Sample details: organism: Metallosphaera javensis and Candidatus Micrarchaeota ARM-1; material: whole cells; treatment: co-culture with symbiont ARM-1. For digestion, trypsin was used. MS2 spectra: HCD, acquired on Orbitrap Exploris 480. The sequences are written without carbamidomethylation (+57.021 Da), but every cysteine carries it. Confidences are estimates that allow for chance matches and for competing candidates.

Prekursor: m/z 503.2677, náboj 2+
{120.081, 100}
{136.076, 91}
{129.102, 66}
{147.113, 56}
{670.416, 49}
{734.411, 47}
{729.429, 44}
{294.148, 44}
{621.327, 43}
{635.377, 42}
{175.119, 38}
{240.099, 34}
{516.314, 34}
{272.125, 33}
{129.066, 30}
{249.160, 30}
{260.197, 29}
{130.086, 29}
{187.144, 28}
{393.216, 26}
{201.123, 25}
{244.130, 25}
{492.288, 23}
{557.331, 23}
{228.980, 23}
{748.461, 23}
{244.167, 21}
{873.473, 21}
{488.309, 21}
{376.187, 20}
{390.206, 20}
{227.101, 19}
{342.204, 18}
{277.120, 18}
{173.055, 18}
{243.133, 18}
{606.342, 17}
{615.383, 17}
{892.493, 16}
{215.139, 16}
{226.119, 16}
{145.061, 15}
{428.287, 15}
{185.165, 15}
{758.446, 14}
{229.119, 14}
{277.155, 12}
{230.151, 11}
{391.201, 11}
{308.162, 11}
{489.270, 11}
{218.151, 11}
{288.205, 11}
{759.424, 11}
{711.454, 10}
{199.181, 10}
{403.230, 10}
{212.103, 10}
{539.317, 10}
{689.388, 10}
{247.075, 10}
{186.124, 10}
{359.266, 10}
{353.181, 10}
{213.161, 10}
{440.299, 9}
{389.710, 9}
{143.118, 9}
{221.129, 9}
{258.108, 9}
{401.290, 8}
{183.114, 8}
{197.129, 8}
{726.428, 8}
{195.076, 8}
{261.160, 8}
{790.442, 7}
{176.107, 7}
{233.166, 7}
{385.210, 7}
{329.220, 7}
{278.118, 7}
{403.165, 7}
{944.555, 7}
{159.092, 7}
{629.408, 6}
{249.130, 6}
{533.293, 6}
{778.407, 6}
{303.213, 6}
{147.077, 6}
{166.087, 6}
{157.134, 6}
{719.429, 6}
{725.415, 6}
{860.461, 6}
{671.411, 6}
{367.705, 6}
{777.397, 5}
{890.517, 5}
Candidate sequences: {"N[+0.9840]GVLEVVM[+15.9949]K": "confident, 98%"}
Modifications: deamidation on N1 and oxidation on M8
Elemental formula: C43H76N10O15S
Error: -0.4 ppm
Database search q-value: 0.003
Order not shown by the fragments: N1-G2
Peak labels: y1-18 129.102, y1 147.113, y6-64 670.416, y6 734.411, y2 294.148, y5 621.327, b3 272.125, y1-17 130.086, y3 393.216, a3 244.130, y4 492.288, y5-64 557.331, y8-17 873.473, y3-17 376.187, VLE internal 342.204, y2-17 277.120, b2 173.055, a2 145.061, y4-64 428.287, y2-64 230.151, b4 385.210, y3-64 329.220, y6^2 367.705